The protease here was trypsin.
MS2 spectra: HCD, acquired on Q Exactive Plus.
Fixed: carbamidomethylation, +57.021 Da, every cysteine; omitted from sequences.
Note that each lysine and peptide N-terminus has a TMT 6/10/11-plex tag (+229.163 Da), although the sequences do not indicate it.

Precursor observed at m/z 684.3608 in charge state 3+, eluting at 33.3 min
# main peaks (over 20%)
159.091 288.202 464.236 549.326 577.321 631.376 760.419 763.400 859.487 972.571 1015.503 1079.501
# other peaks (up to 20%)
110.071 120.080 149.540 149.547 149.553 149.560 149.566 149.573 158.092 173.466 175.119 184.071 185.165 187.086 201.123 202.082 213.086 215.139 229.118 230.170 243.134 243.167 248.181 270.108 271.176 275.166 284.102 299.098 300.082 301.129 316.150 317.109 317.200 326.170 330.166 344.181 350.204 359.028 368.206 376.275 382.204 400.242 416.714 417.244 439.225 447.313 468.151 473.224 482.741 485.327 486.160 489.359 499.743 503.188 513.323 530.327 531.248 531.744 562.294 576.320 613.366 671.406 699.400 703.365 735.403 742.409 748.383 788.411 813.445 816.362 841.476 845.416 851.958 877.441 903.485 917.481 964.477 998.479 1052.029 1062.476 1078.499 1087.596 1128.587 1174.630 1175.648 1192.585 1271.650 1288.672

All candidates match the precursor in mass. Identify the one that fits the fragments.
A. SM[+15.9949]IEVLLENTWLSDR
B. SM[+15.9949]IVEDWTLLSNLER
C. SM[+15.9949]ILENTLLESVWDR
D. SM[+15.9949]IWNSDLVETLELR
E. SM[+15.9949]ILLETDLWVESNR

Final answer: D, SM[+15.9949]IWNSDLVETLELR. Matching the b and y ions to the spectrum gives 4 for A, 5 for B, 4 for C, 19 for D and 5 for E.

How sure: 99%
Ions assigned: y1 at 175.119 | y2 at 288.202 | y3 at 417.244 | y4 at 530.327 | y5 at 631.376 | y6 at 760.419 | y7 at 859.487 | y8 at 972.571 | y9 at 1087.596 | y10 at 1174.630 | y11 at 1288.672 | b1 at 317.200 | b2 at 464.236 | b3 at 577.321 | b4 at 763.400 | b5 at 877.441 | b6 at 964.477 | b7 at 1079.501 | b8 at 1192.585 | y1-NH3 at 158.092 | y2-NH3 at 271.176 | y5-H2O at 613.366 | y6-H2O at 742.409 | y7-H2O at 841.476 | y11-NH3 at 1271.650 | b2-CH4SO at 400.242 | b3-CH4SO at 513.323 | b4-CH4SO at 699.400 | b5-CH4SO at 813.445 | b7-CH4SO at 1015.503 | b7-NH3 at 1062.476 | b8-CH4SO at 1128.587 | a3 at 549.326 | a4 at 735.403 | internal NS-H2O at 184.071 | internal DL-CO at 201.123 | internal NS at 202.082 | internal TL at 215.139 | internal DL at 229.118 | internal LE at 243.134 | internal NSD-H2O at 299.098 | internal WN at 301.129 | internal SDL at 316.150 | internal NSD at 317.109 | internal ETL-H2O at 326.170 | internal VET at 330.166 | internal ETL at 344.181 | internal ETLE at 473.224 | internal WNSD at 503.188 | W immonium at 159.091 | intact tag at 230.170